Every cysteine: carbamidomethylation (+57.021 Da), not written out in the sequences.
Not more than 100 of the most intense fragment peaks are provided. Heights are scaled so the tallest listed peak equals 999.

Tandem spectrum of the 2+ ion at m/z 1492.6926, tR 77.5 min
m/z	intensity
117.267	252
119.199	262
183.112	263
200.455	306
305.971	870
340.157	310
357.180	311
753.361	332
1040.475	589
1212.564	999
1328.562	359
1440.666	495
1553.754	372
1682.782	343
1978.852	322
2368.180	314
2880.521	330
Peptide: QVEVDAQQCMLEILDTAGTEQFTAMR - good, 90%
Molecular formula: C124H202N34O45S3 | Calculated mass: 2983.3725 Da | Bond coverage: 7 of 25 | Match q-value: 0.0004 | Order taken from the database: Q1-E3, V4-L11, L14-D15, T16-A17, G18-E20, Q21-R26
Assignments: 1212.564 y11, 1040.475 y9, 1440.666 y13, 1553.754 y14, 1682.782 y15, 753.361 y6, 357.180 b3

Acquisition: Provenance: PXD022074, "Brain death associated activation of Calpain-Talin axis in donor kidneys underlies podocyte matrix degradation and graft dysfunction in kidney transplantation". Source species: Homo sapiens. Protein digestion was performed with trypsin. Data were collected on Q Exactive HF.